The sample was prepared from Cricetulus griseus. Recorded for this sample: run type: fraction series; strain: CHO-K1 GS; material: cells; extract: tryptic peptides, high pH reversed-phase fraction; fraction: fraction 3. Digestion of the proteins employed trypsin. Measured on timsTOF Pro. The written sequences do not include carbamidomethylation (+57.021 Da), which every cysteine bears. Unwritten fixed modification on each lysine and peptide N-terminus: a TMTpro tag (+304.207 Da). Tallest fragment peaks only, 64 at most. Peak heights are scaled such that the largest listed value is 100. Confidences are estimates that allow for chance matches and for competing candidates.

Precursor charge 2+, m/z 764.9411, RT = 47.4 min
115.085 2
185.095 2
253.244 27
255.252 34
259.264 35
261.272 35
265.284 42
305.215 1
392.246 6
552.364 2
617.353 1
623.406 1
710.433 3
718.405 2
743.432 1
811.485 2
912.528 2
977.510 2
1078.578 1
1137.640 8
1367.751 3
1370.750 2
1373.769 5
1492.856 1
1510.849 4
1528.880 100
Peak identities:
y2 +TK	552.364
y3 +A	623.406
y4 +S	710.433
y5 +T	811.485
y6 +T	912.528
y8 +PQ	1137.640
b1 +S	392.246
b3 +PQ	617.353
b4 +T	718.405
b7 +TSA	977.510
b8 +T	1078.578
p	1528.880
whole tag	305.215
Peptide: SPQTTSATK
How sure: high
Chemical formula: C53[13C]14H115N13[15N]4O22; Theoretical neutral mass: 1527.8754 Da; Mass error: -5.0 ppm; Share of listed intensity explained: 41%; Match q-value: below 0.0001; From protein: Alpha-L-fucosidase (Fuca1, G3HMV7); Position in protein: 408-416; Organism: Cricetulus griseus; Measured neutral mass: 1527.868 Da; Residues whose order the peaks leave open: P2-Q3